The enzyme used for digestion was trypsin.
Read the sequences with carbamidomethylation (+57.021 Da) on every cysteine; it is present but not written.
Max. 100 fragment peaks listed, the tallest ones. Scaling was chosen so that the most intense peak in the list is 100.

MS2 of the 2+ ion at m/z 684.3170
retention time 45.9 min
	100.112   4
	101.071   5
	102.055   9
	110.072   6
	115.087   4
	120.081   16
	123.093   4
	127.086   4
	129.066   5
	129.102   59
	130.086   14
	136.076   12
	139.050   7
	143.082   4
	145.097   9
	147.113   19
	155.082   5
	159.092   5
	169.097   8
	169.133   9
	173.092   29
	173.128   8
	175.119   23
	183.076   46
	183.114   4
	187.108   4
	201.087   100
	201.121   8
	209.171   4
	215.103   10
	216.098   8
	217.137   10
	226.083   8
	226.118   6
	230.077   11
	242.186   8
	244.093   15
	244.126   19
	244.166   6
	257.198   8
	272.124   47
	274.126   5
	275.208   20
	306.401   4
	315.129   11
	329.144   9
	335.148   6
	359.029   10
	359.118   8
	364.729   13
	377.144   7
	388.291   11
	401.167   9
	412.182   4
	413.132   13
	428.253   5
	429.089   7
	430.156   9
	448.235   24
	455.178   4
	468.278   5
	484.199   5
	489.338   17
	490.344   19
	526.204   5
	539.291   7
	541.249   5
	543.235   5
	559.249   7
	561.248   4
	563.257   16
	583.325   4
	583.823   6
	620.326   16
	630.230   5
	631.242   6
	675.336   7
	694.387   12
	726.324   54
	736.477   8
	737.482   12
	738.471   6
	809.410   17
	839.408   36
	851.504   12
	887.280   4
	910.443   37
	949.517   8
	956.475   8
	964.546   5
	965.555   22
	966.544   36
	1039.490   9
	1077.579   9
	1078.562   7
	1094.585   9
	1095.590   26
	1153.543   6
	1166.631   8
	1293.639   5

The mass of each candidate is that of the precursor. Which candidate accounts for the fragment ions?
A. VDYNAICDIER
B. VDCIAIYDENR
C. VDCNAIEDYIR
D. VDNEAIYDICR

Choose D, VDNEAIYDICR.

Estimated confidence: 0.99
Ions assigned: 175.119 = y1, 335.148 = y2, 448.235 = y3, 563.257 = y4, 726.324 = y5, 839.408 = y6, 910.443 = y7, 1039.490 = y8, 1153.543 = y9, 215.103 = b2, 329.144 = b3, 187.108 = a2, 102.055 = immonium E, 136.076 = immonium Y